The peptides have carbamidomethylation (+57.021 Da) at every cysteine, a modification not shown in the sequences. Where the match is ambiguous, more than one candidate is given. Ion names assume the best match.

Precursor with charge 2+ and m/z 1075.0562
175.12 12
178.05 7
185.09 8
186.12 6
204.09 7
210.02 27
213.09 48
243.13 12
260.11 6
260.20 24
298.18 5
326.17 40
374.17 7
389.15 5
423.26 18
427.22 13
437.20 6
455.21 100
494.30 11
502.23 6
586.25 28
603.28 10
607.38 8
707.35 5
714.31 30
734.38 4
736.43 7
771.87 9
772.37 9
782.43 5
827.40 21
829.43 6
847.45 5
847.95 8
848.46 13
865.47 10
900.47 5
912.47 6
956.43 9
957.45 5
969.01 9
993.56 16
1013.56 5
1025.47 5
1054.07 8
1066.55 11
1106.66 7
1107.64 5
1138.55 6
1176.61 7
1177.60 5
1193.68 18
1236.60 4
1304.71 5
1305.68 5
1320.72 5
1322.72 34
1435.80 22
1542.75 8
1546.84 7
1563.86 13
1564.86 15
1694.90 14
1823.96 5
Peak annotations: 185.09 is a2, 213.09 is b2, 243.13 is internal-LE, 260.11 is internal-MQ, 260.20 is y2, 298.18 is a3, 326.17 is b3, 374.17 is internal-LEM, 389.15 is internal-EMQ, 423.26 is y3, 427.22 is a4, 437.20 is b4-18, 455.21 is b4, 494.30 is y4, 502.23 is internal-LEMQ, 586.25 is b5, 607.38 is y5, 707.35 is b12(2+), 714.31 is b6, 736.43 is y6, 771.87 is b13(2+), 772.37 is b13(2+) iso1, 782.43 is y13(2+), 827.40 is b7, 847.45 is y7-18, 847.95 is y14(2+), 848.46 is y14(2+) iso1, 865.47 is y7, 912.47 is y15(2+), 956.43 is b8, 969.01 is y16(2+), 993.56 is y8, 1066.55 is p-17(2+), 1138.55 is b10-18, 1193.68 is y10, 1304.71 is y11-18, 1305.68 is y11-17, 1322.72 is y11, 1435.80 is y12, 1542.75 is b13, 1546.84 is y13-17, 1563.86 is y13, 1564.86 is y13 iso1, 1694.90 is y14, 1823.96 is y15
Peptide matches:
1. (+26)-ADLEMQIESLKEELAYLK 90%
Modifications: an acetaldehyde adduct on the N-terminus
Precursor mass error: -2.1 ppm
Cleavages seen: 14 of 17
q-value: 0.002
Protein match: Keratin, type I cytoskeletal 14 (KRT14, P02533)
Position in protein: 233-250
Residues the ladder does not order: A1-D2, S9-L10, L17-K18

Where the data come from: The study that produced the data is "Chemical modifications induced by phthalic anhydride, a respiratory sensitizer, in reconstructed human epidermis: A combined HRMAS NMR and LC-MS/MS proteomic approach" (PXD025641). The sample was sourced from Homo sapiens. The sample: material: reconstructed human epidermis. Cleaved with trypsin. The instrument used was Q Exactive HF.